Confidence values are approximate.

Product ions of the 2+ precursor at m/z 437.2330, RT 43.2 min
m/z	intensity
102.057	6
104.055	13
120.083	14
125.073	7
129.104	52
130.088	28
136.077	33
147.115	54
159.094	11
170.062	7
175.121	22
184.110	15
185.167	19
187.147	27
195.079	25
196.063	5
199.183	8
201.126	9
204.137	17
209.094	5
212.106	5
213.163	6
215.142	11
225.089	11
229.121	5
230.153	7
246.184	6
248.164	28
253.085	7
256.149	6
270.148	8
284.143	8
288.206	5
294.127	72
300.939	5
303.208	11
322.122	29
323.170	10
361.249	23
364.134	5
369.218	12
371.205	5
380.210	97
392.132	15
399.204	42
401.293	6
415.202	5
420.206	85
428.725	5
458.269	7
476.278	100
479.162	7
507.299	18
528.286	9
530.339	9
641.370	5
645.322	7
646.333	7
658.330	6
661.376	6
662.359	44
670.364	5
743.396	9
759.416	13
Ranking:
1. NPWDLTK (almost certain, 99%)
PTMs: none
Theoretical neutral mass: 872.4392 Da
Matched intensity: 51%
Residues whose order the peaks leave open: none
Annotation: y1-H2O at 129.104, y1-NH3 at 130.088, y1 at 147.115, W immonium at 159.094, a2 at 184.110, LT-CO internal at 187.147, b2-NH3 at 195.079, DL-CO internal at 201.126, b2 at 212.106, LT internal at 215.142, DL internal at 229.121, y2-H2O at 230.153, y2 at 248.164, PW-CO internal at 256.149, PW internal at 284.143, y5-NH3++ at 323.170, y3 at 361.249, y6-H2O++ at 371.205, y6++ at 380.210, WDL internal at 415.202, y4-H2O at 458.269, y4 at 476.278, y5 at 662.359, y6 at 759.416
Probably mixed in: INKGDIYGFVGK/3 at m/z 437.58, with y2 at 204.137, y3 at 303.208, y5 at 507.299, b5 at 528.286, b6 at 641.370, y6 at 670.364

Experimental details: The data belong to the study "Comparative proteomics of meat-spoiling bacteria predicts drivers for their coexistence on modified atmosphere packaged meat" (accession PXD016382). The sample: material: bacterial cells; medium: meat simulation medium; time: exponential growth phase. Proteins were proteolysed with trypsin. Fragment spectra were generated by HCD and measured on Q Exactive HF-X.